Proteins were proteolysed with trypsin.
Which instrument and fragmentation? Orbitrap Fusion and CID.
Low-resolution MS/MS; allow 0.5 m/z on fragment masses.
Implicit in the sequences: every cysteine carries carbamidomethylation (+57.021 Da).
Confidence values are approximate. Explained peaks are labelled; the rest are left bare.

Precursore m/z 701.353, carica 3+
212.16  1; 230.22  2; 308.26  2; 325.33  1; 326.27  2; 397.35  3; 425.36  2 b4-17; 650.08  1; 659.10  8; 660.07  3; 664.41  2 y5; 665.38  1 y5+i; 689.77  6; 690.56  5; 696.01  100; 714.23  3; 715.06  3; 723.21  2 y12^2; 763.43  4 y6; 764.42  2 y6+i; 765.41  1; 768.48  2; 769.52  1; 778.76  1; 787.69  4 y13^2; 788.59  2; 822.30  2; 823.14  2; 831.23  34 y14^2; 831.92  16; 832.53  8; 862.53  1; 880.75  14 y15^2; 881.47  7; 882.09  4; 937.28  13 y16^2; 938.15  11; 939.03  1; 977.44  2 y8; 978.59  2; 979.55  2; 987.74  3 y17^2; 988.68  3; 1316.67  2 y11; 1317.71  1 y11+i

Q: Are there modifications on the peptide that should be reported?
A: No reportable modification.

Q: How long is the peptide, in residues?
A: Peptide length = 18 residues.

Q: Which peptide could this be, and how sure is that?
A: QTLVSEQPNKDVVEQMEK
Conf.: 0.99
Not ruled out: none in contention

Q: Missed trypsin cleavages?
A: It contains 1, located after K10.

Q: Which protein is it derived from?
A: Kinectin (KTN1, Q86UP2), residues 718 to 735.

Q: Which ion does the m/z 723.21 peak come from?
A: It is y12^2 at m/z 723.21: the last 12 residues (QPNKDVVEQMEK), charge 2+.

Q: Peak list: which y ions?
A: y5, y6, y8, y11, y12, y13, y14, y15, y16 and y17.